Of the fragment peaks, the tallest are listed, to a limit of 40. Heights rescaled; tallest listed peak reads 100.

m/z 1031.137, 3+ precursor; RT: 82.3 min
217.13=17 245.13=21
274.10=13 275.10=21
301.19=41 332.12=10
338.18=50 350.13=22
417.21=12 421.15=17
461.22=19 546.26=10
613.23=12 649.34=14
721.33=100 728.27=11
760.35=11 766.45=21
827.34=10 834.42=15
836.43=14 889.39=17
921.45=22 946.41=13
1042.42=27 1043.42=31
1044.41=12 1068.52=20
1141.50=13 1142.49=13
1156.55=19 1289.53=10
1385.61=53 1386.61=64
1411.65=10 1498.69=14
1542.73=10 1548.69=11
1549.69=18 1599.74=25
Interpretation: TM[Oxidation]HGGFLEGPISEGIYPFVSEVN[Deamidated]C[Carbamidomethyl]DYR
How sure: probable, 95%
Monoisotopic mass: 3090.3739 Da | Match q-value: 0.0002 | From protein: Vitellogenin domain-containing protein (DPMN_192633, A0A9D4BFA6) | Location: 231-257 | Residues whose order the peaks leave open: T1-L7, P10-I11, S12-I15, C24-D25, Y26-R27
What each peak is:
y_11: 1386.61
y_2: 338.18
y_8: 1043.42
b_20^2: 1068.52
b_11: 1156.55
y_12: 1549.69
b_8: 889.39
b_9: 946.41
y_9: 1142.49
SEG internal: 274.10
y_4: 613.23
y_5: 728.27
b_7: 760.35
y_10: 1289.53
b_15: 1542.73
y_6: 827.34
b_14-H2O: 1411.65

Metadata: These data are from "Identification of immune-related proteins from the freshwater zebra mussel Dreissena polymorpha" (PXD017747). The analysed material came from Dreissena polymorpha. Peptides were produced with trypsin as the protease. Tandem mass spectra were obtained on Q Exactive HF.